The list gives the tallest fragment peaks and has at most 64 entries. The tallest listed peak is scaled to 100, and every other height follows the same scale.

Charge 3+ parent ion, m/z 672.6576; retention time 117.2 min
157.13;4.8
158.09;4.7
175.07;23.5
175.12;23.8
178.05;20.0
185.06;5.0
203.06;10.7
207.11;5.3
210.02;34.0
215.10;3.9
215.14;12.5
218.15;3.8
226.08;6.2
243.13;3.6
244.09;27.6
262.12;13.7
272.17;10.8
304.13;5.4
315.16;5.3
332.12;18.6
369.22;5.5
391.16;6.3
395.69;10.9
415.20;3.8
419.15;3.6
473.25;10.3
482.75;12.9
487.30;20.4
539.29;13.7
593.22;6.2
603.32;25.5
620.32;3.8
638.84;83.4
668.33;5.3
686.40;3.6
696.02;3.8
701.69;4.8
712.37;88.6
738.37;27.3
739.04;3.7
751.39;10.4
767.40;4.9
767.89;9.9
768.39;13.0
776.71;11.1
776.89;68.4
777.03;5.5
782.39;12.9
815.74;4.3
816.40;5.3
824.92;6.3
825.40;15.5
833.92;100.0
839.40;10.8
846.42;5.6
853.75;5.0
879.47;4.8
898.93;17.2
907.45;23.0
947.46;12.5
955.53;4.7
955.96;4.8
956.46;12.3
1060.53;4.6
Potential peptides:
* DSFNEFAQLTSRFPNSR (prob. 0.99)
PTMs: none | Formula: C88H130N26O29 | Theoretical neutral mass: 2014.9497 Da | Intensity explained: 69% | Cleavages seen: 11 of 16 | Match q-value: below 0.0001 | Species: Pseudomonas aeruginosa | Precursor neutral mass: 2014.951 Da | Order not fixed by the main ion series: D1-S2, T10-R12, P14-S16
Fragment annotation: 833.92 -> y14++ | 712.37 -> y12++ | 638.84 -> y11++ | 776.89 -> y13++ | 244.09 -> int(NE) | 603.32 -> y10++ | 175.12 -> y1 | 175.07 -> a2 | 907.45 -> y15++ | 332.12 -> b3-H2O | 898.93 -> y15-NH3++ | 825.40 -> y14-NH3++ | 539.29 -> y9++ | 262.12 -> int(FN) | 768.39 -> y13-NH3++ | 482.75 -> y8++ | 947.46 -> y8-NH3 | 215.14 -> int(LT) | 203.06 -> b2 | 473.25 -> y4 | 767.89 -> y13-H2O++ | 391.16 -> int(FNE) | 226.08 -> int(NE-H2O) | 593.22 -> b5 | 846.42 -> y7-NH3 | 185.06 -> b2-H2O | 158.09 -> y1-NH3 | 620.32 -> y5

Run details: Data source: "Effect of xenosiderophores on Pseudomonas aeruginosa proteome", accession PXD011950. Source species: Pseudomonas aeruginosa PAO1. Conditions of this sample: strain: PAO1; material: cell lysate; medium: iron-starvation medium. Proteins were proteolysed with trypsin. MS/MS acquired on Q Exactive.